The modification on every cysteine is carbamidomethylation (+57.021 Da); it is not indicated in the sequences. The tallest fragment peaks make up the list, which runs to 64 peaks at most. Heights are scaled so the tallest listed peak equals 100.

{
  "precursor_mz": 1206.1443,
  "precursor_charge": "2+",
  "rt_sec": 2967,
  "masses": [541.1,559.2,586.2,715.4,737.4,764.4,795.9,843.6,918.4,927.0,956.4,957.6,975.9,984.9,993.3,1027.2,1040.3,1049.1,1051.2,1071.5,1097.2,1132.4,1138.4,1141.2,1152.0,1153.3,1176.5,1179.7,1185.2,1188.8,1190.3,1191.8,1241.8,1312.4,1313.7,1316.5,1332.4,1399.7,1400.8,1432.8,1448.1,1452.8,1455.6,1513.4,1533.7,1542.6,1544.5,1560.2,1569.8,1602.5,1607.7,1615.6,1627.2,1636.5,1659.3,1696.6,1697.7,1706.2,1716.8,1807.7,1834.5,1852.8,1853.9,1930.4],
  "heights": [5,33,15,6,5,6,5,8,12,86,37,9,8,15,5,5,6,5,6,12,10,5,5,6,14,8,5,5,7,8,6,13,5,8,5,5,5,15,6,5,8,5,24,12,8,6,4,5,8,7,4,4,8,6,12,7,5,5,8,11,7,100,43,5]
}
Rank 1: SKVEDPEINSIQDIKEGQLLR, 0.99
Mods: none
Molecular formula: C103H175N29O37
Theoretical neutral mass: 2410.2704 Da
Matched intensity: 59%
Bonds covered: 9 of 20
Protein match: Protein RRP5 homolog (PDCD11, Q14690)
Order not shown by the fragments: S1-V3, P6-N9, S10-Q12, G17-R21
Annotated peaks: 1852.8 (y16+) | 927.0 (y16++) | 1853.9 (y16+ iso1) | 956.4 (y8+) | 559.2 (b5+) | 1455.6 (b13+) | 984.9 (y17++) | 1399.7 (y12+) | 586.2 (y5+) | 1071.5 (y9+) | 1807.7 (b16-H2O+) | 957.6 (y8+ iso1) | 843.6 (y7+) | 1696.6 (b15+) | 715.4 (y6+) | 1400.8 (y12+ iso1) | 1049.1 (y18++) | 1697.7 (b15+ iso1) | 541.1 (b5-H2O+)

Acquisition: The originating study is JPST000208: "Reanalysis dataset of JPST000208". Species sampled: Homo sapiens. Recorded for this sample: material: cultured cells; health: colorectal cancer; mixed cell lines: SW480 (non-metastatic) and SW620 (metastatic). Proteins were cut into peptides with trypsin. The data come from LTQ Orbitrap Velos. The fragment scans are low resolution (about ±0.5 m/z).